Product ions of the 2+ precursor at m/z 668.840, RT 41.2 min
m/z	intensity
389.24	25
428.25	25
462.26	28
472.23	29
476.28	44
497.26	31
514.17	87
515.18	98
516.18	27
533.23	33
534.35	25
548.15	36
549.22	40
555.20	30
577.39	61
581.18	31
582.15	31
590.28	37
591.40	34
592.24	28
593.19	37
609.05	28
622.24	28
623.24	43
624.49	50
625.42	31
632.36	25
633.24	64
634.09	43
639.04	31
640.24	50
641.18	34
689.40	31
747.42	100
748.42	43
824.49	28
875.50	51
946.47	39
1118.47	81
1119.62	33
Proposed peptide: AFGDAQVATSLEK
Probability correct: 0.99
Lower-ranked matches: none
Theoretical neutral mass: 1335.6670 Da | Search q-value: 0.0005 | Protein: peptide-methionine (S)-S-oxide reductase (TCDM_14270, V5BTN0) | Taxon: Trypanosoma cruzi
Explained peaks:
- 389.24: y3
- 476.28: y4
- 577.39: y5
- 747.42: y7
- 875.50: y8
- 946.47: y9
- 1118.47: y11
- 633.24: y12++
- 462.26: b5
- 590.28: b6
- 689.40: b7
- 748.42: y7 M+1
- 1119.62: y11 M+1

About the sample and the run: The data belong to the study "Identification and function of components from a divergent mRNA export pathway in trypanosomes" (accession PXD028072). Species of origin: Trypanosoma cruzi Dm28c. The sample: strain: Dm28c; genotype: wild type. Proteolysis: trypsin. The spectra were recorded on LTQ Orbitrap XL ETD. Fragment m/z values are accurate only to about 0.5.